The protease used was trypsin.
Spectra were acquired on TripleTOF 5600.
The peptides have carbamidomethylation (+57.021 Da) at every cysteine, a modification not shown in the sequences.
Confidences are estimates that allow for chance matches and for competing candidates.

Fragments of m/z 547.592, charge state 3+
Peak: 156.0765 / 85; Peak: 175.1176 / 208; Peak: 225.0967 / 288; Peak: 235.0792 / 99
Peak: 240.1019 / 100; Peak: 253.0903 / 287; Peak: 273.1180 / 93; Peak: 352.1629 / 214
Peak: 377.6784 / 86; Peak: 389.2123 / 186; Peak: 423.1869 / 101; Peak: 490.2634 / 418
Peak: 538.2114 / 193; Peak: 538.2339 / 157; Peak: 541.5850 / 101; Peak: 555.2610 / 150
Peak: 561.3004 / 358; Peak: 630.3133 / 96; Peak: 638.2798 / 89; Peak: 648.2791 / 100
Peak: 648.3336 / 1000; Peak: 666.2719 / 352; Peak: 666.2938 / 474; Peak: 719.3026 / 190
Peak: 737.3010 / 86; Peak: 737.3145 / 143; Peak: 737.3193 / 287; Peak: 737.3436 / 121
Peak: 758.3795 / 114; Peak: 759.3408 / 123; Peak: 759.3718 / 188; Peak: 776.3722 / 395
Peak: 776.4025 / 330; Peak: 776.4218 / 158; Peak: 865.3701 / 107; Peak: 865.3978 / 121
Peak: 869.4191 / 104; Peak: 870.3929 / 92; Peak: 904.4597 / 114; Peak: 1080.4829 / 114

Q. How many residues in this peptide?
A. Number of residues: 15.

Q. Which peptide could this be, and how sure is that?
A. N[+0.9840]HVADQAQQSATVDR (confidence 98%)

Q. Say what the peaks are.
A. 175.1176 is y1, 389.2123 is y3, 490.2634 is y4, 561.3004 is y5, 648.3336 is y6, 776.4025 is y7, 904.4597 is y8, 253.0903 is b2, 352.1629 is b3, 423.1869 is b4, 538.2339 is b5, 666.2938 is b6, 737.3193 is b7, 865.3701 is b8, 1080.4829 is b10, 273.1180 is y2-17, 630.3133 is y6-18, 758.3795 is y7-18, 759.3718 is y7-17, 235.0792 is b2-18, 648.2791 is b6-18, 719.3026 is b7-18, 225.0967 is a2, 541.5850 is prec-18(3+)

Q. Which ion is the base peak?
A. At m/z 648.3336: y6, corresponding to the last 6 residues (SATVDR), charge 1+.

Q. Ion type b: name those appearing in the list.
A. b2, b3, b4, b5, b6, b7, b8 and b10.